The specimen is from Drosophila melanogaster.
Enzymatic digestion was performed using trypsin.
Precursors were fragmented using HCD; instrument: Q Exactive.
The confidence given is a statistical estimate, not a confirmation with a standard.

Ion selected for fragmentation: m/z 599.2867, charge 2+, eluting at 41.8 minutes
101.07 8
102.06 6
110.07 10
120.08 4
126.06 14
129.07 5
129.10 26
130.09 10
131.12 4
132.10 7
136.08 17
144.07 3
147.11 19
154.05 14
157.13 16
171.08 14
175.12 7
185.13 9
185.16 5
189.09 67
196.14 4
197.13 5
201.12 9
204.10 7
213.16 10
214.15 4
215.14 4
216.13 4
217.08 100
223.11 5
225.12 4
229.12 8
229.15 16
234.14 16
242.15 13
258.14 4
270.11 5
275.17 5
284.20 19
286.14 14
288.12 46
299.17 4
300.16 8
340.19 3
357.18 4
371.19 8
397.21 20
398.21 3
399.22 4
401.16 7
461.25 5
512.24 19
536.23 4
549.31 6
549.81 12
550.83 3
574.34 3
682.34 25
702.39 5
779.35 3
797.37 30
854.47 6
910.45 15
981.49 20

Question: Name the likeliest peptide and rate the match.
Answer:
- SEALDGIDYSK (high)

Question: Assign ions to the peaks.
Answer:
147.11 y1
234.14 y2
397.21 y3
512.24 y4
682.34 y6
797.37 y7
910.45 y8
981.49 y9
217.08 b2
288.12 b3
129.10 y1-H2O
130.09 y1-NH3
216.13 y2-H2O
779.35 y7-H2O
270.11 b3-H2O
189.09 a2
157.13 int(AL-CO)
185.13 int(AL)
201.12 int(LD-CO)
229.12 int(LD)
286.14 int(LDG)
300.16 int(ALD)
357.18 int(ALDG)
399.22 int(LDGI)
401.16 int(DGID)
102.06 immonium E
136.08 immonium Y

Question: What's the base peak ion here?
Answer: The peak at m/z 217.08 is b2: the first 2 residues (SE), charge 1+.

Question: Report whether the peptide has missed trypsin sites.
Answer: No missed cleavages.

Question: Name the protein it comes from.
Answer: Regulatory protein zeste (apt-RB, D3DMD0), residues 210 to 220 (other genes whose proteins hold it: 1).